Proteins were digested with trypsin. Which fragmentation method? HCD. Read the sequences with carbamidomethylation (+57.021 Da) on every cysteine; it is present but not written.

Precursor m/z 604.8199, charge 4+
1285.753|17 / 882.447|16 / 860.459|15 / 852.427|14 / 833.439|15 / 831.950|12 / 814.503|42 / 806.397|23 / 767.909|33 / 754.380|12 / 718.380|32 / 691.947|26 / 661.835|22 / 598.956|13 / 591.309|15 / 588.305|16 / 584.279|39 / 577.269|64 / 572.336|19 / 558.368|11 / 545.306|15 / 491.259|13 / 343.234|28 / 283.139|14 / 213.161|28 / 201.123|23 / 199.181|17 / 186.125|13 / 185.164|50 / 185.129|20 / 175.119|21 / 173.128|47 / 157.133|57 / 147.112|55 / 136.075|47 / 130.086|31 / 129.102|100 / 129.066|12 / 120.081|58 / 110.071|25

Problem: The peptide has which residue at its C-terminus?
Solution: Lysine (K).

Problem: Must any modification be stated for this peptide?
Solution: None to report.

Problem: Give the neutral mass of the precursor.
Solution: 2415.250 Da [(m/z − 1.00728) × 4].

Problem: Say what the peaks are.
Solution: immonium F 120.08; y1-H2O 129.10; y1-NH3 130.09; immonium Y 136.08; y1 147.11; b9++ 491.26; b5 584.28; y10++ 588.31; y5 591.31; y11++ 661.84; y12++ 718.38; b7 754.38; y13++ 767.91; y14++ 831.95; y7 833.44; y15++ 860.46; b8 882.45

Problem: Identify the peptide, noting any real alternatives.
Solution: RPSENLGQVLFGERIEPSPYK - firm

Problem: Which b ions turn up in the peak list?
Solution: b5, b7, b8 and b9.